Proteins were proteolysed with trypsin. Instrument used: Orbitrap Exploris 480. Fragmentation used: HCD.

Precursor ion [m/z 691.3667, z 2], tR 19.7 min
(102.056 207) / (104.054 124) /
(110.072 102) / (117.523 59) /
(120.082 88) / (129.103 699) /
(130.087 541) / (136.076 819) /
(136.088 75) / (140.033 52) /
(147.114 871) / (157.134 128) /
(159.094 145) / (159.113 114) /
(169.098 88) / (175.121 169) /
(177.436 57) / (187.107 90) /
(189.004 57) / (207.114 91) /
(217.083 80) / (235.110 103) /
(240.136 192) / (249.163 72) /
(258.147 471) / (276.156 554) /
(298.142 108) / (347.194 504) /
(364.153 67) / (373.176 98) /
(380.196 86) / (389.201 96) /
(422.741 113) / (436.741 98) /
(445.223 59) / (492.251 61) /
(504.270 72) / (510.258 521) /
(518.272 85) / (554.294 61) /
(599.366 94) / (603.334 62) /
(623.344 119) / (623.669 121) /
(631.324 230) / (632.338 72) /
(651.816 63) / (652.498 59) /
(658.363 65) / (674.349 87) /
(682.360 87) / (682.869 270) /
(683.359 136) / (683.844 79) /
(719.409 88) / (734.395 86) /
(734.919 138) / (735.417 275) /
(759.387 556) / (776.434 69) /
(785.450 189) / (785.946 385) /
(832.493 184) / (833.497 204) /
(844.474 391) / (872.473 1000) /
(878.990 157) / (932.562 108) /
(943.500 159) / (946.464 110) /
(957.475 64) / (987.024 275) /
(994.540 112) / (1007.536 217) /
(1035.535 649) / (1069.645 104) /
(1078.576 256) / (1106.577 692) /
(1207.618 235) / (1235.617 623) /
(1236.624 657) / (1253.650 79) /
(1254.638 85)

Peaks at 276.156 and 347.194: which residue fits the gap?
The peaks are 71.038 apart, matching alanine (A) with residue mass 71.037.

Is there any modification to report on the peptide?
The answer is no.

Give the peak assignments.
| m/z | ion |
|---|---|
| 147.114 | y(1) |
| 276.156 | y(2) |
| 347.194 | y(3) |
| 510.258 | y(4) |
| 623.344 | y(5) |
| 389.201 | b(3) |
| 631.324 | b(5) |
| 759.387 | b(6) |
| 380.196 | b(6)^2 |
| 872.473 | b(7) |
| 436.741 | b(7)^2 |
| 1035.535 | b(8) |
| 518.272 | b(8)^2 |
| 1106.577 | b(9) |
| 1235.617 | b(10) |
| 129.103 | y(1)-H2O |
| 130.087 | y(1)-NH3 |
| 258.147 | y(2)-H2O |
| 492.251 | y(4)-H2O |
| 603.334 | a(5) |
| 844.474 | a(7) |
| 1007.536 | a(8) |
| 1078.576 | a(9) |
| 1207.618 | a(10) |
| 682.360 | parent-H2O^2 |
| 207.114 | internal-YA-CO |
| 235.110 | internal-YA |
| 364.153 | internal-YAE |
| 102.056 | E immonium |
| 104.054 | M immonium |
| 136.076 | Y immonium |
| 1236.624 | b(10)+i |

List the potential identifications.
1) MTRLEQIYAEK | 0.99

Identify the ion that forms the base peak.
The signal at m/z 872.473 corresponds to b(7), namely the first 7 residues (MTRLEQI), charge 1+.